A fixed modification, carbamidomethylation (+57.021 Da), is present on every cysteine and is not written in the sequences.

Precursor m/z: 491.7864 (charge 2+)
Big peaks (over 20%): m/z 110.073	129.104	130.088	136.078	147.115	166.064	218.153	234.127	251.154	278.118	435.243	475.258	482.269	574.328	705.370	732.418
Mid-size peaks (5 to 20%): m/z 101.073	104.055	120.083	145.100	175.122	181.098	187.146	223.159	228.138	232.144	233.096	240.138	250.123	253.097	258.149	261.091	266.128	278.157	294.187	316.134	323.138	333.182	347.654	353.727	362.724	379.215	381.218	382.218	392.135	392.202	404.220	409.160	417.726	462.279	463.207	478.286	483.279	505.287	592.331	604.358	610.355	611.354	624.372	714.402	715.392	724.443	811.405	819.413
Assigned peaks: 147.115 = y1 +K | 278.157 = y2 +M | 392.202 = y3 +N | 505.287 = y4 +L | 604.358 = y5 +V | 732.418 = y6 +Q | 435.243 = y7(2+) +H | 251.154 = b2 +IH | 379.215 = b3 +Q | 478.286 = b4 +V | 129.104 = y1-H2O | 130.088 = y1-NH3 | 715.392 = y6-NH3 | 223.159 = a2 | 101.073 = Imm-Q | 104.055 = Imm-M | 110.073 = Imm-H
Interpretation: IHQVLNMK
Probability correct: 99%
PTMs: none
Elemental formula: C43H75N13O11S
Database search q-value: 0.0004
Protein's organism: Brochothrix thermosphacta
Precursor neutral mass: 981.558 Da
Residues the ladder does not order: none
Likely interfering peptide: YNMVAADAK/2 at m/z 491.74, with 218.153 = y2 | 278.118 = b2 | 333.182 = y3 | 404.220 = y4 | 409.160 = b3 | 475.258 = y5 | 574.328 = y6 | 705.370 = y7 | 819.413 = y8

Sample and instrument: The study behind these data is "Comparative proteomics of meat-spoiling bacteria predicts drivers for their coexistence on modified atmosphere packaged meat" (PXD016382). Sample details: material: bacterial cells; medium: meat simulation medium; time: exponential growth phase. Protein digestion was performed with trypsin. Fragmentation by HCD; spectra measured on Q Exactive HF-X.